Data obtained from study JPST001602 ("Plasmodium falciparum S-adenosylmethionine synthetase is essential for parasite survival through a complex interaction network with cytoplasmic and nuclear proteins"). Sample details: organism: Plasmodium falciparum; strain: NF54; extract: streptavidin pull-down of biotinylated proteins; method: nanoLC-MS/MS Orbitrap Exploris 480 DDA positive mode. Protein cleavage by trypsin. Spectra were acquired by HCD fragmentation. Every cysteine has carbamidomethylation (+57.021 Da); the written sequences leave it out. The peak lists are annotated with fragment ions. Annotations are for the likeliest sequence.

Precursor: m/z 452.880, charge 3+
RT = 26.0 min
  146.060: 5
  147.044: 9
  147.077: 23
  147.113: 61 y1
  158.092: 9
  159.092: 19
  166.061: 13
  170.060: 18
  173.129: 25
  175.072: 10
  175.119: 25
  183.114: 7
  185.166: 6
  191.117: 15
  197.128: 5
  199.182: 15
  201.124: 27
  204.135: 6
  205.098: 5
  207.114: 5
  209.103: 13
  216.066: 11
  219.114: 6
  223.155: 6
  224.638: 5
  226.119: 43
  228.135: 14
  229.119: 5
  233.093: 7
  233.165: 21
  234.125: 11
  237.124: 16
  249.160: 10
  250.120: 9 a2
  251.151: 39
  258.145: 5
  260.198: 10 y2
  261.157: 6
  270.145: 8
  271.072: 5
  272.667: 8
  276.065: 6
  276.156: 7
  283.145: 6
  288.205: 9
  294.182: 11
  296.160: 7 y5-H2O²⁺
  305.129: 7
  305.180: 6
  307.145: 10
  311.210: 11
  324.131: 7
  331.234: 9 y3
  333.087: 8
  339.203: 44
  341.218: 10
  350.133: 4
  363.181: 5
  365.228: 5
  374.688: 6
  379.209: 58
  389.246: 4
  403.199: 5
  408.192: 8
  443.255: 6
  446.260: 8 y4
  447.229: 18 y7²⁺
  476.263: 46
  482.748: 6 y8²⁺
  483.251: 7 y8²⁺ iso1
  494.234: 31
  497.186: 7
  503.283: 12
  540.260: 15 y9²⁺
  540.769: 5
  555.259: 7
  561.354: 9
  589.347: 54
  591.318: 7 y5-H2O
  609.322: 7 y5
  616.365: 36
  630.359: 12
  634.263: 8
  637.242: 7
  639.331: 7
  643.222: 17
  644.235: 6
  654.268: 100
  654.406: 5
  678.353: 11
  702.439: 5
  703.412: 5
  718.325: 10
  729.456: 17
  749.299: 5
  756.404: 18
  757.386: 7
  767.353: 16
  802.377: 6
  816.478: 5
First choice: NYDAHFYDALK
Confidence: 90%
PTMs: none | Formula: C63H85N15O19 | Calculated monoisotopic mass: 1355.6146 Da | Share of listed intensity explained: 12% | Bonds covered: 8 of 10 | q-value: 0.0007 | Precursor neutral mass: 1355.618 Da | Residues the ladder does not order: N1-Y2, H5-F6
Further peaks fit a co-eluting peptide: IHPQIICDGFR, charge 3, m/z 452.57; its peaks: y1 175.119, b2 251.151, y3 379.209, b4 476.263, y4 494.234, b5 589.347, y5 654.268, y6 767.353